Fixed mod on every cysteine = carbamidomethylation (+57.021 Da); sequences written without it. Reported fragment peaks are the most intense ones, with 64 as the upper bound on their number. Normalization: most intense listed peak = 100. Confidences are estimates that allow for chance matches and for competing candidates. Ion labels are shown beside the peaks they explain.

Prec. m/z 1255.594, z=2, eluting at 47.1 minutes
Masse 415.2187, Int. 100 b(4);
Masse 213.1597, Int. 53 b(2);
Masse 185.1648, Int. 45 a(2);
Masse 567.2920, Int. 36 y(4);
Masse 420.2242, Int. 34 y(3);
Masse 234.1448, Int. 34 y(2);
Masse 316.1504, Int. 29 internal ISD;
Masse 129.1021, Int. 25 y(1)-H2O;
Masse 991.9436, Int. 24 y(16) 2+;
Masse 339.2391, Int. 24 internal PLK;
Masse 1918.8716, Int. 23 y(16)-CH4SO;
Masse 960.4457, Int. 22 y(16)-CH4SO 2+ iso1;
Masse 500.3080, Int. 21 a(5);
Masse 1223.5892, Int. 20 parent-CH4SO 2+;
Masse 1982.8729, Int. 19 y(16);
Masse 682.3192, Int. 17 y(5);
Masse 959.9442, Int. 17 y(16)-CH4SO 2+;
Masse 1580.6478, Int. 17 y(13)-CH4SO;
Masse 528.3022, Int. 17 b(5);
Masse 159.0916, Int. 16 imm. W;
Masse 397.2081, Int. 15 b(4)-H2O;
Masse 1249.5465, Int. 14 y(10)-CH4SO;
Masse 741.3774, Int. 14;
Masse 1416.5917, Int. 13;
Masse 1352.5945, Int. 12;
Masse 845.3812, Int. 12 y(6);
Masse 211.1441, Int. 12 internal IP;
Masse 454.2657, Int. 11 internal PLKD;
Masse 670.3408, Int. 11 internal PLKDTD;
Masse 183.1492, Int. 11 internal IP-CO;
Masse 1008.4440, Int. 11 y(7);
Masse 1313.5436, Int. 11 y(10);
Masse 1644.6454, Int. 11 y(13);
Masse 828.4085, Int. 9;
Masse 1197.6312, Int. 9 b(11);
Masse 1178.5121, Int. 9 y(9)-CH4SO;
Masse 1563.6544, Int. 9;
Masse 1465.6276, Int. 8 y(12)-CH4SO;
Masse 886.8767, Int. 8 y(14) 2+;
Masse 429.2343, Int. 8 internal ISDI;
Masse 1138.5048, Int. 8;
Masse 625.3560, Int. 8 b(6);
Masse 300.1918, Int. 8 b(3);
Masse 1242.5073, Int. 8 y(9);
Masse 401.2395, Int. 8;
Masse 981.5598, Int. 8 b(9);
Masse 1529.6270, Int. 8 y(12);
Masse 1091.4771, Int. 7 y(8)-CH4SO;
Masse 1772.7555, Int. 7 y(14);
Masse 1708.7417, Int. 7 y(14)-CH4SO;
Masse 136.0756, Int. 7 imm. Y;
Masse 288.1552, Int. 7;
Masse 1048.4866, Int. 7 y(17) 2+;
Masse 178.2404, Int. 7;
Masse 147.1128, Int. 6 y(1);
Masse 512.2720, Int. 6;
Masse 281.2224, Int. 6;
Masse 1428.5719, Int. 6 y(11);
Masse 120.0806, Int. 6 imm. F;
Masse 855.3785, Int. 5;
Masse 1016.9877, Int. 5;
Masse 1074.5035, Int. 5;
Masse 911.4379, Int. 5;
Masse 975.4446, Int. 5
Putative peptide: VISDIPLKDTDASM(+15.99)YYDFWSK (high)
Molecular formula: C115H168N24O37S | Calculated mass: 2509.1723 Da | Intensity explained: 87% | Bond coverage: 18 of 20 | Measured neutral mass: 2509.173 Da

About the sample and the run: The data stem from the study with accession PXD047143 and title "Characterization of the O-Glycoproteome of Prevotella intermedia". Source species: Prevotella intermedia ATCC 25611 = DSM 20706. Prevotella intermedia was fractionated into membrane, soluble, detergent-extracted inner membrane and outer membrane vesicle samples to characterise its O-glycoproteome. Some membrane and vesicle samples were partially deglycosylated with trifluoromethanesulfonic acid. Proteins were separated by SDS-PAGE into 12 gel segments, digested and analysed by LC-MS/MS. Recorded for this sample: strain: ATCC 25611. Digestion: trypsin. The instrument in this experiment was Orbitrap Fusion Lumos; ions were fragmented by HCD.